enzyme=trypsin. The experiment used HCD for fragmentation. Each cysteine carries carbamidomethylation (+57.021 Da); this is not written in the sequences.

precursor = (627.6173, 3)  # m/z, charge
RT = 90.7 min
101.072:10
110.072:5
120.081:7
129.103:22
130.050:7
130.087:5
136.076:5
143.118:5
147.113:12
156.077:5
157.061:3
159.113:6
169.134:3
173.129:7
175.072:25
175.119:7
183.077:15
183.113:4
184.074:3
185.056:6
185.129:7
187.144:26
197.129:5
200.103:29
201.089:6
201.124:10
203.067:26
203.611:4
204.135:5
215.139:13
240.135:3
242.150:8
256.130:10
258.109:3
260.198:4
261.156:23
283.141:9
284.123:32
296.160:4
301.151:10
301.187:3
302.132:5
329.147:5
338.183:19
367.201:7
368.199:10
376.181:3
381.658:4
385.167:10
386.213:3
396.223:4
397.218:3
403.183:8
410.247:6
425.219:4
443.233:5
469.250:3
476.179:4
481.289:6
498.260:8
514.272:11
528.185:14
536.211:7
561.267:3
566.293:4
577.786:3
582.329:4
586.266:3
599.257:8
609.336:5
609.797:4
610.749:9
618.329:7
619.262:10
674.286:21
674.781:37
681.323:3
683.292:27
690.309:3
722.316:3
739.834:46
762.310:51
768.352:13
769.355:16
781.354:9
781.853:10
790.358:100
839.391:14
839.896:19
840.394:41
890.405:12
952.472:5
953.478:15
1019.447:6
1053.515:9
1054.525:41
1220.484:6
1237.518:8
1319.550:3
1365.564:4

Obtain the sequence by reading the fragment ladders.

The precursor has m/z 627.6173 and charge 3+, which gives a neutral mass of 1879.830 Da.

The y ions, taken from the C-terminus, build up from water plus a proton (19.018):
y1 147.113: +128.095 = K
y2 204.135: +57.022 = G
y3 261.156: +57.021 = G
y4 376.181: +115.025 = D
y5 536.211: +160.030 = C(+57.02)
y7 762.310: +226.099 = a gap that could be E + P
y8 890.405: +128.095 = K
y9 1019.447: +129.042 = E
y? 1237.518: +218.071 = a gap that could be A + M(+15.99), or M + S
y? 1365.564: +128.046 = Q
The whole peptide (MH+) lies 515.27 above the last y ion, matching a stretch that the mass alone does not identify

b series, read from the N-terminus, beginning at a proton (1.007):
b2 203.067: +202.060 = a gap that could be A + M, or D + S
b3 302.132: +99.065 = V
b4 403.183: +101.051 = T

The complement of y 1365.564 lies 113.10 from b 403.183: L/I

The steps fix [gap 202.060]VTLQ[gap 218.071]EK[gap 226.099]CDGGK, where a mass stands for residues that they leave open. L stands for leucine or isoleucine, which have the same mass.

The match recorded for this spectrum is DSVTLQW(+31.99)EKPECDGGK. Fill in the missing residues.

202.060 = DS (calculated 202.059)
218.071 = W(+31.99) (calculated 218.069)
226.099 = PE (calculated 226.095)
Peptide mass: 1879.826 Da (calculated).

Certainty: fairly confident
Ions assigned:
- 101.07: imm Q
- 129.10: y1-H2O
- 130.09: y1-NH3
- 147.11: y1
- 173.13: int VT-CO
- 175.07: a2
- 183.11: int VT-H2O
- 185.06: b2-H2O
- 187.14: int TL-CO
- 197.13: int TL-H2O
- 201.12: int VT
- 203.07: b2
- 204.14: y2
- 215.14: int TL
- 242.15: int LQ
- 261.16: y3
- 284.12: b3-H2O
- 302.13: b3
- 376.18: y4
- 381.66: y7^2
- 403.18: b4
- 476.18: int QW(+31.99)E
- 498.26: b5-H2O
- 536.21: y5
- 561.27: int TLQW(+31.99)
- 610.75: y10-NH3^2
- 619.26: y10^2
- 674.29: y11-H2O^2
- 674.78: y11-NH3^2
- 683.29: y11^2
- 739.83: y12^2
- 762.31: y7
- 781.35: y13-H2O^2
- 781.85: y13-H2O^2+i
- 790.36: y13^2
- 839.90: y14^2
- 890.41: y8
- 1019.45: y9
- 1220.48: y10-NH3
- 1237.52: y10
- 1365.56: y11